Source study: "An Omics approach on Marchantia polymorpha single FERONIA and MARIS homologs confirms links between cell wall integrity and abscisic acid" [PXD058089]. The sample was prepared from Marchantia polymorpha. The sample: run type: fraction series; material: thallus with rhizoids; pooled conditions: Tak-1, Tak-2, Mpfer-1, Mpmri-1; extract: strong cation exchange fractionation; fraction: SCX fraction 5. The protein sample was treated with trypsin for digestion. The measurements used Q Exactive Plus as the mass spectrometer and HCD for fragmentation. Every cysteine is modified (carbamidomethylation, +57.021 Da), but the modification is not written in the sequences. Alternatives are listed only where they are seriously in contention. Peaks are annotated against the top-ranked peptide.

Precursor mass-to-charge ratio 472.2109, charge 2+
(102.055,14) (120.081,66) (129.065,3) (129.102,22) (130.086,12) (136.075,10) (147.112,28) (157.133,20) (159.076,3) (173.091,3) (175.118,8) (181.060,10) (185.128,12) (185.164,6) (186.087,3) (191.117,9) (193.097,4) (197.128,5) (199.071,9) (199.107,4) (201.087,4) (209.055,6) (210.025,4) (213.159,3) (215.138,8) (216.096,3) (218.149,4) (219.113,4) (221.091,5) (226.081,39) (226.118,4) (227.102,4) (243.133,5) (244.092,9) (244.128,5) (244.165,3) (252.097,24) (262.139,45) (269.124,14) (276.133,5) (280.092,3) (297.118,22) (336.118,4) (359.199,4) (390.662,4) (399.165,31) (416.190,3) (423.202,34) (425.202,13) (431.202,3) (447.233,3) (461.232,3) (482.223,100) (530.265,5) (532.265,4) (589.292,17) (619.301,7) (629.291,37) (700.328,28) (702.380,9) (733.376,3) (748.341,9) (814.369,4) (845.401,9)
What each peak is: a1 = 102.055, immonium F = 120.081, y1-H2O = 129.102, y1-NH3 = 130.086, immonium Y = 136.075, y1 = 147.112, int. NA = 186.087, int. AF-CO = 191.117, int. GY-CO = 193.097, a2 = 216.096, int. AF = 219.113, int. GY = 221.091, b2-H2O = 226.081, b2 = 244.092, y2-H2O = 244.128, y2 = 262.139, int. AFG = 276.133, b3-H2O = 297.118, int. GYD = 336.118, y3 = 425.202, y4 = 482.223, y5 = 629.291, y6 = 700.328, y7 = 814.369
Best match: ENAFGYDK (confidence 0.99)
Monoisotopic mass: 942.4083 Da
Share of listed intensity explained: 61%
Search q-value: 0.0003
Protein's organism: Marchantia polymorpha
Precursor neutral mass: 942.407 Da
Order taken from the database: none